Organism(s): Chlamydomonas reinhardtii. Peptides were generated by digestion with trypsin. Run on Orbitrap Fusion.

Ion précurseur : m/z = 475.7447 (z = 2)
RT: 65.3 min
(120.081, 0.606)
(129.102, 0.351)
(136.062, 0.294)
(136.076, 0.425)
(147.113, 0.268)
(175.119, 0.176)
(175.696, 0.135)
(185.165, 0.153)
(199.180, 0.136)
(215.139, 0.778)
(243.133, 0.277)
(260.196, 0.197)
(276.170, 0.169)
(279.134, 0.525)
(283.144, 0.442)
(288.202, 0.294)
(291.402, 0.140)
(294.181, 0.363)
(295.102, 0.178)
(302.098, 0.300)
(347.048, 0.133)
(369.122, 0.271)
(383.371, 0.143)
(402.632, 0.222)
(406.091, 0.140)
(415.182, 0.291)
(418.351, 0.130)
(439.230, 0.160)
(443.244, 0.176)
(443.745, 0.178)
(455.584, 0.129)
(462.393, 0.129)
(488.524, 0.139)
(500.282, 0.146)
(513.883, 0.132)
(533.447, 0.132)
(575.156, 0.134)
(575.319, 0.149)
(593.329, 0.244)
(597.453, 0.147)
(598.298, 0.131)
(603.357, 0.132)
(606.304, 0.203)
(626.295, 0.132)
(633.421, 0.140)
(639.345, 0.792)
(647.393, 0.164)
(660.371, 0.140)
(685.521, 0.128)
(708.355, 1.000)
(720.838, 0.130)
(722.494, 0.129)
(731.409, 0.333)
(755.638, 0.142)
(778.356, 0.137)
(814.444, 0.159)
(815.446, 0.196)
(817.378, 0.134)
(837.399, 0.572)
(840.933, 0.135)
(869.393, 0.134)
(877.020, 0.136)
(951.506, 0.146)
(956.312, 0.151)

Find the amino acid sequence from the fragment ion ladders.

Precursor at m/z 475.7447 and 2+, hence neutral mass 949.475 Da.

y-ion ladder, read starting at the C-terminus, from H2O plus a proton (19.018):
y1 147.113: +128.095 = K
y2 294.181: +147.068 = F
y(n) 593.329: +299.148 = perhaps L/I + W (order unknown)
y(n) 708.355: +115.026 = D
y(n) 837.399: +129.044 = E
End of the y ladder to MH+: 113.08 = L/I

From these steps alone: LED<299.148>FK. L is written for L/I.

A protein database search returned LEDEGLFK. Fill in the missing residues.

EGL accounts for the 299.148 gap (calc. 299.148).
Calculated mass 949.476 Da; observed 949.475 Da.

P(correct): 0.99
Matched peaks: imm(F) = 120.081, y1-H2O = 129.102, y1 = 147.113, a2 = 215.139, b2 = 243.133, y2-H2O = 276.170, y2 = 294.181, int(DEG) = 302.098, int(DEGL) = 415.182, y5-H2O = 575.319, y5 = 593.329, y6 = 708.355, y7 = 837.399